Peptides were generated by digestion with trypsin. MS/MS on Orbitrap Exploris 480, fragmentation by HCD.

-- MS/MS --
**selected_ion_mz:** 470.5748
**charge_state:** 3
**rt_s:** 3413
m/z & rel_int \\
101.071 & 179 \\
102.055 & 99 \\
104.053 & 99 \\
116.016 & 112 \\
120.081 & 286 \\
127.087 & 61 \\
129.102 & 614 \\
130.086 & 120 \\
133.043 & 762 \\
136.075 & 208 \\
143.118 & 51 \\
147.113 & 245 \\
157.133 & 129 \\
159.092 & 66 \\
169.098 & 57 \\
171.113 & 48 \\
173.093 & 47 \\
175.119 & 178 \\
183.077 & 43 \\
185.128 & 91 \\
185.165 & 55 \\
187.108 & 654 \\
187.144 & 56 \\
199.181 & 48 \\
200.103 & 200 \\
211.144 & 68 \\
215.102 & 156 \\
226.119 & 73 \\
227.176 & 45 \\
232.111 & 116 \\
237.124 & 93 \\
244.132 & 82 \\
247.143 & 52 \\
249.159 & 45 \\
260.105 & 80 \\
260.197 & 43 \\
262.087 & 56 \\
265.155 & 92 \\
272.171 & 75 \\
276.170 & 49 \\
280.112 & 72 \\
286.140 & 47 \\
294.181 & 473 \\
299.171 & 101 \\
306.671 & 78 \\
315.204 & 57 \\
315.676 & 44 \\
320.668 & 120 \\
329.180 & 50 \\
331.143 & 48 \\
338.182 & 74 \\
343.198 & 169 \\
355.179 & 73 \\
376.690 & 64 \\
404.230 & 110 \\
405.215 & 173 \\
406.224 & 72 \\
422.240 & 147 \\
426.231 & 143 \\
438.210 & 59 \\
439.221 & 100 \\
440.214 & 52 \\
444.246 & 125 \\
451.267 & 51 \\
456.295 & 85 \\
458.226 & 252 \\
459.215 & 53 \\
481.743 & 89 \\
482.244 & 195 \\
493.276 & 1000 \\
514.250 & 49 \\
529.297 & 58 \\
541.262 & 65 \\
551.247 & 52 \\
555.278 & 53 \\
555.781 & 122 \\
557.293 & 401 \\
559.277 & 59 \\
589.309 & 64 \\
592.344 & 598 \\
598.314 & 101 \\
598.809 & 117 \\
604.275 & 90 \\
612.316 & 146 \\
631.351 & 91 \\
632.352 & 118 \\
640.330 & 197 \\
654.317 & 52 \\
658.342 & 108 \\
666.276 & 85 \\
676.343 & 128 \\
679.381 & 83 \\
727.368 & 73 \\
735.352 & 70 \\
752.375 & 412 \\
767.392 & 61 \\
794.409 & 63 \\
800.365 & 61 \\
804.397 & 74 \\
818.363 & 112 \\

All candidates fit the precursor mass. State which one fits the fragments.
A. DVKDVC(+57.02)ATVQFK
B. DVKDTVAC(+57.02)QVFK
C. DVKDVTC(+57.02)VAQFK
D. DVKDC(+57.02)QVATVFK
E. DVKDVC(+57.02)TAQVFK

DVKDVTC(+57.02)VAQFK, candidate C.

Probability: 99%
Peak annotations: [(101.071, "Q immonium"), (120.081, "F immonium"), (129.102, "y1-H2O"), (130.086, "y1-NH3"), (133.043, "C(cam) immonium"), (143.118, "int VA-CO"), (147.113, "y1"), (171.113, "int VA"), (187.108, "a2"), (200.103, "int AQ"), (215.102, "b2"), (232.111, "int C(+57.02)V-CO"), (247.143, "y4(2+)"), (260.105, "int C(+57.02)V"), (262.087, "int TC(+57.02)"), (276.170, "y2-H2O"), (294.181, "y2"), (299.171, "int VAQ"), (315.204, "a3"), (320.668, "b6-H2O(2+)"), (331.143, "int C(+57.02)VA"), (343.198, "b3"), (376.690, "y6(2+)"), (404.230, "y3-H2O"), (405.215, "y3-NH3"), (422.240, "y3"), (440.214, "b4-H2O"), (444.246, "int KDVT"), (458.226, "b4"), (493.276, "y4"), (529.297, "a5"), (557.293, "b5"), (589.309, "y10-H2O(2+)"), (592.344, "y5"), (598.314, "y10(2+)"), (640.330, "b6-H2O"), (658.342, "b6"), (735.352, "y6-NH3"), (752.375, "y6"), (800.365, "b7-H2O"), (818.363, "b7")]